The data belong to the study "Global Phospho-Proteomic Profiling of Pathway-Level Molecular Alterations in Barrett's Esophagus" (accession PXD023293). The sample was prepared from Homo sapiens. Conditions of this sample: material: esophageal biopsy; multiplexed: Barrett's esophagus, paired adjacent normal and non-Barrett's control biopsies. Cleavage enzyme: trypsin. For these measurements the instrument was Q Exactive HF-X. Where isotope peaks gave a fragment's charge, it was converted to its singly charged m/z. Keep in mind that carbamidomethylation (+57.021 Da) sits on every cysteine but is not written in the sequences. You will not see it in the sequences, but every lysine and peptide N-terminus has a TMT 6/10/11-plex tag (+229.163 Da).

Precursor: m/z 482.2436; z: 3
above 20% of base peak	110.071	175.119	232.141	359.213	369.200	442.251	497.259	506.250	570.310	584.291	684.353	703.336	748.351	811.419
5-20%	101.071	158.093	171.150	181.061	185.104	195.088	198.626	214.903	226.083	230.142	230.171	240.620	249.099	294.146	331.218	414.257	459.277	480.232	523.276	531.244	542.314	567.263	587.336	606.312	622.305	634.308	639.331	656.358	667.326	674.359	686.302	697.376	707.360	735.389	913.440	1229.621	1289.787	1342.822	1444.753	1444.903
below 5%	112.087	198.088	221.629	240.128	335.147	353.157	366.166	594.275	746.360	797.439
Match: EM(ox)QNLSQHGR - 99%
Molecular formula: C55[13C]4H98N19[15N]O20S | Precursor error: -0.1 ppm | Explained intensity: 67% | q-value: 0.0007 | Species: Homo sapiens | Measured neutral mass: 1443.709 Da
Annotated peaks:
584.291 y5
506.250 b2
369.200 y3
110.071 immonium H
359.213 b1
684.353 b4-64
748.351 b4
497.259 y4
232.141 y2
811.419 y7
175.119 y1
570.310 b3-64
442.251 b2-64
697.376 y6
634.308 b3
101.071 immonium Q
480.232 y4-17
185.104 y3(2+)
230.171 whole tag
567.263 y5-17
331.218 a1
606.312 a3
240.620 y4-17(2+)
195.088 HG internal
158.093 y1-17
797.439 b5-64
335.147 SQH-18 internal
353.157 SQH internal
112.087 immonium R-17